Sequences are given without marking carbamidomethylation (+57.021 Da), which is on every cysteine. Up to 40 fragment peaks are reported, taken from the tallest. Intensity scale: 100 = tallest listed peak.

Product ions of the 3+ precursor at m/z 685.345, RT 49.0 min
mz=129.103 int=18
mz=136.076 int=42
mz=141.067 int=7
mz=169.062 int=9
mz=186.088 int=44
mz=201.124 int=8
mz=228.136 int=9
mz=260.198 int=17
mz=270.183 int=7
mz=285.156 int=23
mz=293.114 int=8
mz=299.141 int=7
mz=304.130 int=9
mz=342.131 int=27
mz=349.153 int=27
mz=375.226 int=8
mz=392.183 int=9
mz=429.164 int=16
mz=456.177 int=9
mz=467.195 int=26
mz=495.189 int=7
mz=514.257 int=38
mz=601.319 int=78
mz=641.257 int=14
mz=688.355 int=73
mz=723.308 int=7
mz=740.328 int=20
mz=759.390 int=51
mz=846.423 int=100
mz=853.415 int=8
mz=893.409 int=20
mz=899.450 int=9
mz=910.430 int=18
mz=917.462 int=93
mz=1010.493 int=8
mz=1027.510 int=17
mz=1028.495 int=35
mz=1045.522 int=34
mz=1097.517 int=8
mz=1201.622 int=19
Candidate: ANYYEVLGVQASASPEDIK (confident)
Share of listed intensity explained: 93% | Bonds covered: 14 of 18 | Taxon: Homo sapiens | Neutral mass: 2053.013 Da
Marked peaks:
y8	846.423
y9	917.462
y5	601.319
y6	688.355
y7	759.390
b2	186.088
Y immonium	136.076
y10-H2O++	514.257
y10-NH3	1028.495
y10	1045.522
internal PED	342.131
b3	349.153
internal GVQ	285.156
b6	740.328
b8-NH3	893.409
y12	1201.622
b8	910.430
y1-H2O	129.103
y10-H2O	1027.510
y2	260.198
internal SPED	429.164
b5	641.257
internal VQ	228.136
internal YYE	456.177
internal YEV	392.183
b2-NH3	169.062
y9-H2O	899.450
b7	853.415
y3	375.226
internal YE	293.114
internal VLG	270.183
b4-NH3	495.189
b6-NH3	723.308

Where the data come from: This one is from Homo sapiens. The protease used was trypsin. Fragmentation = HCD.